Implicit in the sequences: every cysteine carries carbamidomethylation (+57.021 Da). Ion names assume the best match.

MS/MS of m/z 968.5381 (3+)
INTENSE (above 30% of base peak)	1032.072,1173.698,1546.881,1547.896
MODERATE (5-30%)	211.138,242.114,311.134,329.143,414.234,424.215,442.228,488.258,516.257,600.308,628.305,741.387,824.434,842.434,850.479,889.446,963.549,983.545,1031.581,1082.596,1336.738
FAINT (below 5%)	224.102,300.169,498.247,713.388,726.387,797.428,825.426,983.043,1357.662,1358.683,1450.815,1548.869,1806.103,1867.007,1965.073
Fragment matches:
m/z 850.479: y7
m/z 963.549: y8 +L
m/z 1173.698: y10 +PI
m/z 1336.738: y11 +Y
m/z 1546.881: y13 +PL
m/z 1965.073: y17
m/z 983.043: y17++
m/z 1031.581: y18++ +P
m/z 242.114: b3 +PGS
m/z 329.143: b4 +S
m/z 442.228: b5 +L
m/z 628.305: b6 +W
m/z 741.387: b7 +L
m/z 842.434: b8 +T
m/z 1357.662: b13
m/z 224.102: b3-H2O
m/z 311.134: b4-H2O
m/z 424.215: b5-H2O
m/z 824.434: b8-H2O
m/z 414.234: a5
m/z 600.308: a6
m/z 713.388: a7
m/z 300.169: internal LW
m/z 1547.896: y13 M+1
ID: PGSSLWLTPPPSHPLYPILSFLISQR (fairly high)
Modified residues: none | Calculated monoisotopic mass: 2902.5745 Da | Error: +6.2 ppm | Matched intensity: 74% | Bonds covered: 12 of 25 | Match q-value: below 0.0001 | Protein match: 2',3'-cyclic-nucleotide 3'-phosphodiesterase (SMACR_03260, A0A8S9A1P6) | Residues: 2-27 | Organism: Sordaria macrospora | Observed mass: 2902.592 Da | Residues whose order the peaks leave open: P1-S3, P10-H13, P14-L15, P17-I18, S20-R26

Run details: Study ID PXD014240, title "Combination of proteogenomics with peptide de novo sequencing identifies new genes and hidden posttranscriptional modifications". The sample was obtained from Sordaria macrospora. Sample conditions: strain: R19027 (wild type); genotype: wild type; genome: PRJNA391581; material: mycelium; time: 7 days; medium: BMM liquid medium; method: trypsin digestion, pH 8. The digesting enzyme was trypsin.